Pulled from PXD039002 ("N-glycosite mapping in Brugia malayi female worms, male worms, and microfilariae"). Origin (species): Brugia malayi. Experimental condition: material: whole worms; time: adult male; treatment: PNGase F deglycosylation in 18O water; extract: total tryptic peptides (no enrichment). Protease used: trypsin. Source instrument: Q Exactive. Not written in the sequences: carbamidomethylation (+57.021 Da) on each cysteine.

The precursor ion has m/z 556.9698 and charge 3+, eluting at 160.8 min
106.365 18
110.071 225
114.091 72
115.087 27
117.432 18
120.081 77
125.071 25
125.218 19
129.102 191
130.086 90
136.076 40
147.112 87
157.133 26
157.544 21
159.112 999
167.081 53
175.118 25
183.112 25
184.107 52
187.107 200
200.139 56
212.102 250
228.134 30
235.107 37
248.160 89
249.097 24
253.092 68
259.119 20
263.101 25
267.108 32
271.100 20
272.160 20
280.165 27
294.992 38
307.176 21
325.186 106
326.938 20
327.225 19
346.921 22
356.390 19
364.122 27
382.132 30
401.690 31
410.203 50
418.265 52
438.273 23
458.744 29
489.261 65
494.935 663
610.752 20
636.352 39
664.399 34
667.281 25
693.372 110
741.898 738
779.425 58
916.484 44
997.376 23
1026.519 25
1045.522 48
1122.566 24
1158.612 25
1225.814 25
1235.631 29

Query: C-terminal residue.
Lysine [K].

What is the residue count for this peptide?
It has 15 residues.

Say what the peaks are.
- y1, 147.112
- y2, 248.160
- y4, 418.265
- y6, 664.399
- y7, 779.425
- y8, 916.484
- y8^2, 458.744
- y9, 1045.522
- y10, 1158.612
- y11^2, 636.352
- y12^2, 693.372
- y13^2, 741.898
- y13^3, 494.935
- b2, 187.107
- y1-H2O, 129.102
- y1-NH3, 130.086
- a2, 159.112
- PN-CO internal, 184.107
- NL-CO internal, 200.139
- PN internal, 212.102
- NL internal, 228.134
- DF-CO internal, 235.107
- EH-H2O internal, 249.097
- HD internal, 253.092
- DF internal, 263.101
- EH internal, 267.108
- GIT internal, 272.160
- PNL internal, 325.186
- EHD-H2O internal, 364.122
- EHD internal, 382.132
- Imm-H, 110.071
- Imm-F, 120.081

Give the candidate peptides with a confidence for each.
1) SVPNLLEHDFVGITK, probability 99%